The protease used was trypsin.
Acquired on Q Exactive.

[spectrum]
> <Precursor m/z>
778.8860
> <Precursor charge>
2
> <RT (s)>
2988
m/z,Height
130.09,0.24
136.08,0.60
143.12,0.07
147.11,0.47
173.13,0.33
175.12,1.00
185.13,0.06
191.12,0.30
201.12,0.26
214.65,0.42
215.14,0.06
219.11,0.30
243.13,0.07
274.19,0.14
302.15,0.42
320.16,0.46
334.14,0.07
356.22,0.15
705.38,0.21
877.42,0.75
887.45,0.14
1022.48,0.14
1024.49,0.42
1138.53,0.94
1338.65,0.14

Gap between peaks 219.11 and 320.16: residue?
Peak-to-peak difference 101.05; matches threonine (T), residue mass 101.05.

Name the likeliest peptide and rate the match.
  AFTVNFGDTEEAKK (0.99)

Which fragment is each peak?
130.09 y1-17 | 147.11 y1 | 173.13 int. TV-28 | 191.12 a2 | 201.12 int. TV | 219.11 b2 | 302.15 b3-18 | 320.16 b3 | 705.38 y6 | 877.42 y8 | 1024.49 y9 | 1138.53 y10 | 1338.65 y12